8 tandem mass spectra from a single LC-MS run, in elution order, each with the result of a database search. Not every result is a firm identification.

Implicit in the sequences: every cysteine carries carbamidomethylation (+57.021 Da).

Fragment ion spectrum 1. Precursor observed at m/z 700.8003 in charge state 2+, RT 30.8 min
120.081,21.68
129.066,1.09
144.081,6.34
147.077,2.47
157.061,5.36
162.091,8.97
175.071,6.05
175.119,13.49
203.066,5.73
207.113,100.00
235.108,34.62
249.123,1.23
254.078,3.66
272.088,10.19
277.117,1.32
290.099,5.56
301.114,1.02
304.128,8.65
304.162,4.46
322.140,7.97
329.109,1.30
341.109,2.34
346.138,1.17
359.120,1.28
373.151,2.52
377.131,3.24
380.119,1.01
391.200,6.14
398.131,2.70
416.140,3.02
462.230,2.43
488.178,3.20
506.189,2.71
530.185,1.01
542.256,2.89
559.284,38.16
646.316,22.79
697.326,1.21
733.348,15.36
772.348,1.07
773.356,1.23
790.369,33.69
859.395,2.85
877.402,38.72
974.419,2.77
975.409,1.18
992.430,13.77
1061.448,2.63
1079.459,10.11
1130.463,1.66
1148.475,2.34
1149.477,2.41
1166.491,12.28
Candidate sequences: {"SFSSDSGSSPASER": "99%"}
Fragment matches:
120.081,21.68 = Imm-F
129.066,1.09 = unassigned
144.081,6.34 = unassigned
147.077,2.47 = internal SS-CO
157.061,5.36 = internal SS-H2O
162.091,8.97 = unassigned
175.071,6.05 = internal SS
175.119,13.49 = y1
203.066,5.73 = internal SD
207.113,100.00 = a2
235.108,34.62 = b2
249.123,1.23 = unassigned
254.078,3.66 = unassigned
272.088,10.19 = internal SSD-H2O
277.117,1.32 = unassigned
290.099,5.56 = internal SSD
301.114,1.02 = unassigned
304.128,8.65 = b3-H2O
304.162,4.46 = y2
322.140,7.97 = b3
329.109,1.30 = unassigned
341.109,2.34 = unassigned
346.138,1.17 = unassigned
359.120,1.28 = unassigned
373.151,2.52 = unassigned
377.131,3.24 = internal SSDS
380.119,1.01 = unassigned
391.200,6.14 = unassigned
398.131,2.70 = unassigned
416.140,3.02 = unassigned
462.230,2.43 = y4
488.178,3.20 = unassigned
506.189,2.71 = b5-H2O
530.185,1.01 = unassigned
542.256,2.89 = y5-NH3
559.284,38.16 = y5
646.316,22.79 = y6
697.326,1.21 = unassigned
733.348,15.36 = y7
772.348,1.07 = unassigned
773.356,1.23 = unassigned
790.369,33.69 = y8
859.395,2.85 = y9-H2O
877.402,38.72 = y9
974.419,2.77 = y10-H2O
975.409,1.18 = y10-NH3
992.430,13.77 = y10
1061.448,2.63 = y11-H2O
1079.459,10.11 = y11
1130.463,1.66 = unassigned
1148.475,2.34 = y12-H2O
1149.477,2.41 = y12-H2O iso1
1166.491,12.28 = y12

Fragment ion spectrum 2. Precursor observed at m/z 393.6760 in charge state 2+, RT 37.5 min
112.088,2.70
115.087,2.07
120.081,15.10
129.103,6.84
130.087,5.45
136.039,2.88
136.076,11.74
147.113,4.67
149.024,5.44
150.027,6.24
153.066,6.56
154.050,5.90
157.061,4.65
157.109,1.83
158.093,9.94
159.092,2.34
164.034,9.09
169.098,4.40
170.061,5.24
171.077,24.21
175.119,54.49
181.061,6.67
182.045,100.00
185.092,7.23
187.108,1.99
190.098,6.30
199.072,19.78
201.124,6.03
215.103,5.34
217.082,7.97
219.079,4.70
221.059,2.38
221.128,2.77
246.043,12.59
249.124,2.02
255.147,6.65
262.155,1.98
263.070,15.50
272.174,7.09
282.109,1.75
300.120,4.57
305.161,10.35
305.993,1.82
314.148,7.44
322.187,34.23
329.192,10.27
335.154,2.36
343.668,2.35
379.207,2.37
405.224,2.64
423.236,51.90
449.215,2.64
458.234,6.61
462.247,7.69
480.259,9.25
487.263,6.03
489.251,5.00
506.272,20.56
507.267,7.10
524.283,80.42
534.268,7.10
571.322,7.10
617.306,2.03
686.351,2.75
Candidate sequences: {"DM[Oxidation]TTFR": "98%"}
Fragment matches:
112.088,2.70 = Imm-R-NH3
115.087,2.07 = unassigned
120.081,15.10 = Imm-F
129.103,6.84 = unassigned
130.087,5.45 = unassigned
136.039,2.88 = unassigned
136.076,11.74 = unassigned
147.113,4.67 = unassigned
149.024,5.44 = unassigned
150.027,6.24 = unassigned
153.066,6.56 = unassigned
154.050,5.90 = unassigned
157.061,4.65 = unassigned
157.109,1.83 = y1-H2O
158.093,9.94 = y1-NH3
159.092,2.34 = unassigned
164.034,9.09 = unassigned
169.098,4.40 = unassigned
170.061,5.24 = unassigned
171.077,24.21 = unassigned
175.119,54.49 = y1
181.061,6.67 = unassigned
182.045,100.00 = unassigned
185.092,7.23 = unassigned
187.108,1.99 = unassigned
190.098,6.30 = unassigned
199.072,19.78 = b2-CH4SO
201.124,6.03 = unassigned
215.103,5.34 = unassigned
217.082,7.97 = unassigned
219.079,4.70 = unassigned
221.059,2.38 = unassigned
221.128,2.77 = internal TF-CO
246.043,12.59 = unassigned
249.124,2.02 = internal TF
255.147,6.65 = unassigned
262.155,1.98 = unassigned
263.070,15.50 = b2
272.174,7.09 = unassigned
282.109,1.75 = unassigned
300.120,4.57 = b3-CH4SO
305.161,10.35 = y2-NH3
305.993,1.82 = unassigned
314.148,7.44 = unassigned
322.187,34.23 = y2
329.192,10.27 = unassigned
335.154,2.36 = unassigned
343.668,2.35 = unassigned
379.207,2.37 = unassigned
405.224,2.64 = y3-H2O
423.236,51.90 = y3
449.215,2.64 = unassigned
458.234,6.61 = unassigned
462.247,7.69 = unassigned
480.259,9.25 = unassigned
487.263,6.03 = unassigned
489.251,5.00 = unassigned
506.272,20.56 = y4-H2O
507.267,7.10 = unassigned
524.283,80.42 = y4
534.268,7.10 = unassigned
571.322,7.10 = unassigned
617.306,2.03 = unassigned
686.351,2.75 = unassigned

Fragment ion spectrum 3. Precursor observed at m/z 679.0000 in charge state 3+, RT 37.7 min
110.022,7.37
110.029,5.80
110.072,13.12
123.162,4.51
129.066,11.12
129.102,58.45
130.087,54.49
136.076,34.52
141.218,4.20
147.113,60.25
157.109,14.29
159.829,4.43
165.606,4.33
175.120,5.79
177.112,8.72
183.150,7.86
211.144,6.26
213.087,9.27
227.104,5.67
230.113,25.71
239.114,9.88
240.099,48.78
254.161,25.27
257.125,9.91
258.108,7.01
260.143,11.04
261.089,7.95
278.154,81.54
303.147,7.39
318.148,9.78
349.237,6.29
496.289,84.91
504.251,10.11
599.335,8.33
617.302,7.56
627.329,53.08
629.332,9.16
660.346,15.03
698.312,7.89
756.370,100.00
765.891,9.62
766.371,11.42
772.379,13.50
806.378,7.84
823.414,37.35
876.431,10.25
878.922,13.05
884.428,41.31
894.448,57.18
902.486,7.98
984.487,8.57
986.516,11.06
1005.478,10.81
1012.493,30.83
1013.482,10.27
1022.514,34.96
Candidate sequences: {"RPLEMEQQQAYRPEMK via the M+1 peak": "90%"}
Fragment matches:
110.022,7.37 = unassigned
110.029,5.80 = unassigned
110.072,13.12 = unassigned
123.162,4.51 = unassigned
129.066,11.12 = unassigned
129.102,58.45 = y1-H2O
130.087,54.49 = y1-NH3
136.076,34.52 = Imm-Y
141.218,4.20 = unassigned
147.113,60.25 = y1
157.109,14.29 = unassigned
159.829,4.43 = unassigned
165.606,4.33 = unassigned
175.120,5.79 = b3-H2O²⁺
177.112,8.72 = unassigned
183.150,7.86 = internal PL-CO
211.144,6.26 = internal PL
213.087,9.27 = unassigned
227.104,5.67 = internal PE
230.113,25.71 = internal EQ-CO
239.114,9.88 = unassigned
240.099,48.78 = internal EQ-H2O
254.161,25.27 = b2
257.125,9.91 = internal QQ
258.108,7.01 = internal EQ
260.143,11.04 = y2-H2O
261.089,7.95 = internal EM
278.154,81.54 = y2
303.147,7.39 = unassigned
318.148,9.78 = unassigned
349.237,6.29 = b3-H2O
496.289,84.91 = b4
504.251,10.11 = y4
599.335,8.33 = a5
617.302,7.56 = unassigned
627.329,53.08 = b5
629.332,9.16 = unassigned
660.346,15.03 = y5
698.312,7.89 = unassigned
756.370,100.00 = b6
765.891,9.62 = b12²⁺
766.371,11.42 = unassigned
772.379,13.50 = unassigned
806.378,7.84 = y6-NH3
823.414,37.35 = y6
876.431,10.25 = y7-H2O
878.922,13.05 = b14²⁺
884.428,41.31 = b7
894.448,57.18 = y7
902.486,7.98 = unassigned
984.487,8.57 = unassigned
986.516,11.06 = unassigned
1005.478,10.81 = y8-NH3
1012.493,30.83 = b8
1013.482,10.27 = unassigned
1022.514,34.96 = y8

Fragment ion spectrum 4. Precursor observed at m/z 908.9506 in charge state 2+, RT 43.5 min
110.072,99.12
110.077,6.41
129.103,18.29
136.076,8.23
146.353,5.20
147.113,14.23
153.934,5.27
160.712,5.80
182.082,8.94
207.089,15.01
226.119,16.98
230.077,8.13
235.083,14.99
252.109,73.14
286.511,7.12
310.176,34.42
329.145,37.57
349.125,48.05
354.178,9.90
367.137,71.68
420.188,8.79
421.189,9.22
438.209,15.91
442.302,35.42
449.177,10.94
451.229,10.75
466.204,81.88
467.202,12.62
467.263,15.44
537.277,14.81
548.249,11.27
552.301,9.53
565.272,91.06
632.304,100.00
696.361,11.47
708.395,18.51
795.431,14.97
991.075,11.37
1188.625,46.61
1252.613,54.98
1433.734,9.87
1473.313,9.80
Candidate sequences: {"HNDVVPTM[Oxidation]AQGVIEYK": "50%", "HNDVVPTM[Oxidation]AQGVLEYK": "50%"}
Fragment matches (top candidate):
110.072,99.12 = Imm-H
110.077,6.41 = unassigned
129.103,18.29 = y1-H2O
136.076,8.23 = Imm-Y
146.353,5.20 = unassigned
147.113,14.23 = y1
153.934,5.27 = unassigned
160.712,5.80 = unassigned
182.082,8.94 = unassigned
207.089,15.01 = unassigned
226.119,16.98 = unassigned
230.077,8.13 = internal ND
235.083,14.99 = b2-NH3
252.109,73.14 = b2
286.511,7.12 = unassigned
310.176,34.42 = y2
329.145,37.57 = internal NDV
349.125,48.05 = b3-H2O
354.178,9.90 = unassigned
367.137,71.68 = b3
420.188,8.79 = unassigned
421.189,9.22 = unassigned
438.209,15.91 = a4
442.302,35.42 = unassigned
449.177,10.94 = b4-NH3
451.229,10.75 = unassigned
466.204,81.88 = b4
467.202,12.62 = unassigned
467.263,15.44 = unassigned
537.277,14.81 = a5
548.249,11.27 = b5-NH3
552.301,9.53 = y4
565.272,91.06 = b5
632.304,100.00 = unassigned
696.361,11.47 = unassigned
708.395,18.51 = y6
795.431,14.97 = unassigned
991.075,11.37 = unassigned
1188.625,46.61 = y11-CH4SO
1252.613,54.98 = y11
1433.734,9.87 = y13-NH3
1473.313,9.80 = unassigned

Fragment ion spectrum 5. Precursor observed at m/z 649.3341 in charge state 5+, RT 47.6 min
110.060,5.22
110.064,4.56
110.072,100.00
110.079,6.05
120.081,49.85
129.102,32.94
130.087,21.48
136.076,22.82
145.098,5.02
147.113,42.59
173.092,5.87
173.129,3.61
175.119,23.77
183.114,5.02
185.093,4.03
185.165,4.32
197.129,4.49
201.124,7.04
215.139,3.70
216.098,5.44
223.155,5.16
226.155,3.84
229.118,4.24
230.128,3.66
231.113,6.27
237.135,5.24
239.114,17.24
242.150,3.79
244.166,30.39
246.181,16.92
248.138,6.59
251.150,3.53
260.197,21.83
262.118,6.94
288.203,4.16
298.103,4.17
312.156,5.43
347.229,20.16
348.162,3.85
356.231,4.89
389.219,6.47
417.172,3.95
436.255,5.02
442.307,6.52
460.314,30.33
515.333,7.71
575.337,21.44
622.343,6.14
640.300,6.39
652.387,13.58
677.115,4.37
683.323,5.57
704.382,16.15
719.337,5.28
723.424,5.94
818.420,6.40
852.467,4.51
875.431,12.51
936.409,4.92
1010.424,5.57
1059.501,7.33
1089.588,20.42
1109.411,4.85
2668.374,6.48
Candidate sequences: {"ATM[Oxidation]EHHANRGVYPPIQVHVTLGNEDLTVK": "90%"}
Fragment matches:
110.060,5.22 = unassigned
110.064,4.56 = unassigned
110.072,100.00 = Imm-H
110.079,6.05 = unassigned
120.081,49.85 = unassigned
129.102,32.94 = y1-H2O
130.087,21.48 = y1-NH3
136.076,22.82 = Imm-Y
145.098,5.02 = a2
147.113,42.59 = y1
173.092,5.87 = b2
173.129,3.61 = internal VT-CO
175.119,23.77 = unassigned
183.114,5.02 = internal VT-H2O
185.093,4.03 = unassigned
185.165,4.32 = unassigned
197.129,4.49 = internal TL-H2O
201.124,7.04 = internal VT
215.139,3.70 = internal TL
216.098,5.44 = unassigned
223.155,5.16 = unassigned
226.155,3.84 = unassigned
229.118,4.24 = internal DL
230.128,3.66 = unassigned
231.113,6.27 = unassigned
237.135,5.24 = internal VH
239.114,17.24 = unassigned
242.150,3.79 = internal IQ
244.166,30.39 = unassigned
246.181,16.92 = y2
248.138,6.59 = unassigned
251.150,3.53 = unassigned
260.197,21.83 = unassigned
262.118,6.94 = unassigned
288.203,4.16 = unassigned
298.103,4.17 = unassigned
312.156,5.43 = unassigned
347.229,20.16 = y3
348.162,3.85 = unassigned
356.231,4.89 = unassigned
389.219,6.47 = unassigned
417.172,3.95 = unassigned
436.255,5.02 = internal PPIQ
442.307,6.52 = y4-H2O
460.314,30.33 = y4
515.333,7.71 = unassigned
575.337,21.44 = y5
622.343,6.14 = unassigned
640.300,6.39 = unassigned
652.387,13.58 = unassigned
677.115,4.37 = unassigned
683.323,5.57 = unassigned
704.382,16.15 = y6
719.337,5.28 = unassigned
723.424,5.94 = unassigned
818.420,6.40 = y7
852.467,4.51 = unassigned
875.431,12.51 = unassigned
936.409,4.92 = unassigned
1010.424,5.57 = unassigned
1059.501,7.33 = unassigned
1089.588,20.42 = y10
1109.411,4.85 = unassigned
2668.374,6.48 = unassigned

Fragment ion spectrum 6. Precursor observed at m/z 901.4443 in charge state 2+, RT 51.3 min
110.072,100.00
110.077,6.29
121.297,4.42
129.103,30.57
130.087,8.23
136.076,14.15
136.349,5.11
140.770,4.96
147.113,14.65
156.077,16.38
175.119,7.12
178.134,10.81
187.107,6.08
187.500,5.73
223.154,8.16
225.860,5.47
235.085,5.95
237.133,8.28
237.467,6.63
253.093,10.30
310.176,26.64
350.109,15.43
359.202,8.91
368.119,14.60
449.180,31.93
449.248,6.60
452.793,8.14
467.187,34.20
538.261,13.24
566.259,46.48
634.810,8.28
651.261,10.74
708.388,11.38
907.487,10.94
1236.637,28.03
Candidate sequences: {"HN[Deamidated]DVVPTMAQGVIEYK": "50%", "HN[Deamidated]DVVPTMAQGVLEYK": "50%"}
Fragment matches (top candidate):
110.072,100.00 = Imm-H
110.077,6.29 = unassigned
121.297,4.42 = unassigned
129.103,30.57 = y1-H2O
130.087,8.23 = y1-NH3
136.076,14.15 = Imm-Y
136.349,5.11 = unassigned
140.770,4.96 = unassigned
147.113,14.65 = y1
156.077,16.38 = unassigned
175.119,7.12 = unassigned
178.134,10.81 = unassigned
187.107,6.08 = unassigned
187.500,5.73 = unassigned
223.154,8.16 = unassigned
225.860,5.47 = unassigned
235.085,5.95 = b2-H2O
237.133,8.28 = unassigned
237.467,6.63 = unassigned
253.093,10.30 = b2
310.176,26.64 = y2
350.109,15.43 = b3-H2O
359.202,8.91 = unassigned
368.119,14.60 = b3
449.180,31.93 = b4-H2O
449.248,6.60 = unassigned
452.793,8.14 = unassigned
467.187,34.20 = b4
538.261,13.24 = a5
566.259,46.48 = b5
634.810,8.28 = unassigned
651.261,10.74 = unassigned
708.388,11.38 = y6
907.487,10.94 = y8
1236.637,28.03 = y11

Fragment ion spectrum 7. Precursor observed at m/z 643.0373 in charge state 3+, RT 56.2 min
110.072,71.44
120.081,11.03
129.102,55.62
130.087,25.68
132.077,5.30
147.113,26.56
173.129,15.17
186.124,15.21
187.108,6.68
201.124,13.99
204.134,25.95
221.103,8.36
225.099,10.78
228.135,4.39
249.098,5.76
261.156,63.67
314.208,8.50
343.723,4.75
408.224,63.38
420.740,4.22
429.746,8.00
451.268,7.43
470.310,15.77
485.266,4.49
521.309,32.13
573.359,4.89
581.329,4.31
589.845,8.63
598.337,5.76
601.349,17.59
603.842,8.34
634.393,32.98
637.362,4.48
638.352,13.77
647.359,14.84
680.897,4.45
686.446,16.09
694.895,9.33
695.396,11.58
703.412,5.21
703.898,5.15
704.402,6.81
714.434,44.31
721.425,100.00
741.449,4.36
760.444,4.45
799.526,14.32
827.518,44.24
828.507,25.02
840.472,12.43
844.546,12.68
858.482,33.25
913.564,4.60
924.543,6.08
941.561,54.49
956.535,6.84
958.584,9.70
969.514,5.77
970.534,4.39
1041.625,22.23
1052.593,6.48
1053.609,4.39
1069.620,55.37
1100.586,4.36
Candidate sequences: {"ISIRMLLNQHSLLFGGK": "99%"}
Fragment matches:
110.072,71.44 = Imm-H
120.081,11.03 = Imm-F
129.102,55.62 = y1-H2O
130.087,25.68 = y1-NH3
132.077,5.30 = unassigned
147.113,26.56 = y1
173.129,15.17 = a2
186.124,15.21 = y2-H2O
187.108,6.68 = y2-NH3
201.124,13.99 = b2
204.134,25.95 = y2
221.103,8.36 = unassigned
225.099,10.78 = internal HS
228.135,4.39 = internal LN
249.098,5.76 = unassigned
261.156,63.67 = y3
314.208,8.50 = b3
343.723,4.75 = unassigned
408.224,63.38 = y4
420.740,4.22 = y8-H2O²⁺
429.746,8.00 = y8²⁺
451.268,7.43 = internal HSLL
470.310,15.77 = b4
485.266,4.49 = y9-NH3²⁺
521.309,32.13 = y5
573.359,4.89 = a5
581.329,4.31 = unassigned
589.845,8.63 = unassigned
598.337,5.76 = y11-H2O²⁺
601.349,17.59 = b5
603.842,8.34 = b10²⁺
634.393,32.98 = y6
637.362,4.48 = p-NH3³⁺
638.352,13.77 = b11-H2O²⁺
647.359,14.84 = b11²⁺
680.897,4.45 = unassigned
686.446,16.09 = unassigned
694.895,9.33 = b12-H2O²⁺
695.396,11.58 = b12-H2O²⁺ iso1
703.412,5.21 = y7-H2O
703.898,5.15 = b12²⁺
704.402,6.81 = y7-NH3
714.434,44.31 = b6
721.425,100.00 = y7
741.449,4.36 = unassigned
760.444,4.45 = b13²⁺
799.526,14.32 = a7
827.518,44.24 = b7
828.507,25.02 = unassigned
840.472,12.43 = y8-H2O
844.546,12.68 = unassigned
858.482,33.25 = y8
913.564,4.60 = a8
924.543,6.08 = unassigned
941.561,54.49 = b8
956.535,6.84 = unassigned
958.584,9.70 = unassigned
969.514,5.77 = y9-NH3
970.534,4.39 = unassigned
1041.625,22.23 = a9
1052.593,6.48 = b9-NH3
1053.609,4.39 = unassigned
1069.620,55.37 = b9
1100.586,4.36 = y10

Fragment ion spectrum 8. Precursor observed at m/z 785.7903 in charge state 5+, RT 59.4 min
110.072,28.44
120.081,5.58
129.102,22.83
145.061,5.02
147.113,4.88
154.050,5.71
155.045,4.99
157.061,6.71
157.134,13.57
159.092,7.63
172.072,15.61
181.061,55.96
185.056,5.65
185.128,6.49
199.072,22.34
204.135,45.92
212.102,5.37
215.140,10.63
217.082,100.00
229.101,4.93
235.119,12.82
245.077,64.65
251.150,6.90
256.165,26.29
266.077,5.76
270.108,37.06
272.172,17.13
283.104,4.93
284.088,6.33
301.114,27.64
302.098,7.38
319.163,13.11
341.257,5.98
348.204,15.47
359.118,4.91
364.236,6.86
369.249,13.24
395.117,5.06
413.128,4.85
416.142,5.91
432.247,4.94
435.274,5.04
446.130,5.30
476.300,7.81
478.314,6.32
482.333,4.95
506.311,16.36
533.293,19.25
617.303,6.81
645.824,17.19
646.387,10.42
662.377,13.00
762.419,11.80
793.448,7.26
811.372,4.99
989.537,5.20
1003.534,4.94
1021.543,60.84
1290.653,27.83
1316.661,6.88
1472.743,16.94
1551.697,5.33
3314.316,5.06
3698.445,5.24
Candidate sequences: {"DENGEIAAIIHPNLQDQDWKPLHPGDPMFLTLDGK": "90%"}
Fragment matches:
110.072,28.44 = Imm-H
120.081,5.58 = Imm-F
129.102,22.83 = y1-H2O
145.061,5.02 = unassigned
147.113,4.88 = y1
154.050,5.71 = unassigned
155.045,4.99 = unassigned
157.061,6.71 = unassigned
157.134,13.57 = internal IA-CO
159.092,7.63 = Imm-W
172.072,15.61 = internal NG
181.061,55.96 = unassigned
185.056,5.65 = unassigned
185.128,6.49 = internal IA
199.072,22.34 = unassigned
204.135,45.92 = y2
212.102,5.37 = internal PN
215.140,10.63 = internal LT
217.082,100.00 = a2
229.101,4.93 = internal PM
235.119,12.82 = internal HP
245.077,64.65 = b2
251.150,6.90 = internal IH
256.165,26.29 = internal IAA
266.077,5.76 = unassigned
270.108,37.06 = internal PGD
272.172,17.13 = unassigned
283.104,4.93 = internal ENG-H2O
284.088,6.33 = unassigned
301.114,27.64 = internal ENG
302.098,7.38 = unassigned
319.163,13.11 = y3
341.257,5.98 = unassigned
348.204,15.47 = internal IHP
359.118,4.91 = b3
364.236,6.86 = internal IIH
369.249,13.24 = internal IAAI
395.117,5.06 = unassigned
413.128,4.85 = unassigned
416.142,5.91 = b4
432.247,4.94 = y4
435.274,5.04 = internal AIIH
446.130,5.30 = unassigned
476.300,7.81 = internal KPLH
478.314,6.32 = unassigned
482.333,4.95 = unassigned
506.311,16.36 = unassigned
533.293,19.25 = y5
617.303,6.81 = internal PLHPGD
645.824,17.19 = y12²⁺
646.387,10.42 = unassigned
662.377,13.00 = unassigned
762.419,11.80 = unassigned
793.448,7.26 = y7
811.372,4.99 = unassigned
989.537,5.20 = unassigned
1003.534,4.94 = y9-H2O
1021.543,60.84 = y9
1290.653,27.83 = y12
1316.661,6.88 = unassigned
1472.743,16.94 = unassigned
1551.697,5.33 = unassigned
3314.316,5.06 = unassigned
3698.445,5.24 = unassigned

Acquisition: The material is from Homo sapiens. Cleavage enzyme: trypsin. Note that fragmentation was by HCD.